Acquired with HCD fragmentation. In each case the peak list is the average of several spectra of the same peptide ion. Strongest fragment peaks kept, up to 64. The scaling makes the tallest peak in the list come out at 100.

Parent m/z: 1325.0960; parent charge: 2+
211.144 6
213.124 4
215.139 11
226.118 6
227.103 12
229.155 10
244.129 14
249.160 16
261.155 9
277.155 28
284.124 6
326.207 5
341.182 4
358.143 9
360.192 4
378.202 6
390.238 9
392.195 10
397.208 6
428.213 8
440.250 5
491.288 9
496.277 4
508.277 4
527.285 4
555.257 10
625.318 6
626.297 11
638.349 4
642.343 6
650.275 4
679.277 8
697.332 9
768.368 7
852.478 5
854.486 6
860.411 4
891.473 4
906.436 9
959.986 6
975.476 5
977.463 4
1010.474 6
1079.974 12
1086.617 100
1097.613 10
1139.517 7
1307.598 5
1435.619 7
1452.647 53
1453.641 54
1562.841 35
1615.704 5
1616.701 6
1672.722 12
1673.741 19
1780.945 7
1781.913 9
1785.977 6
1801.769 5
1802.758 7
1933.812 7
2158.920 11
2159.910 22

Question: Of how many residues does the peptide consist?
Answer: It has 23 residues.

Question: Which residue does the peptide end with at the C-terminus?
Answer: Lysine, i.e. K.

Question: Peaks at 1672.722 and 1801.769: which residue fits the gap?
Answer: gap=129.047; residue=glutamate (E); residue mass=129.043

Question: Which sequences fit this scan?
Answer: LYITPEMEGYPTDENQAAAYMNK
Match probability: 0.99
Other contenders: none found

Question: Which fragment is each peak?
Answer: y13 isotope 1453.641 | y13 1452.647 | b2 277.155 | y19 isotope 2159.910 | y15 isotope 1673.741 | a2 249.160 | y2-NH3 244.129 | y15 1672.722 | y5 626.297 | y19 2158.920 | y4 555.257 | y3 392.195 | b4 491.288 | PEM internal 358.143 | y2 261.155 | y6 697.332 | b3 390.238 | y10 1139.517 | y16 isotope 1802.758 | y7 768.368 | y13-NH3 1435.619 | YIT internal 378.202 | y9 1010.474 | y14 isotope 1616.701 | y14 1615.704 | y16 1801.769 | YIT-H2O internal 360.192 | b8 977.463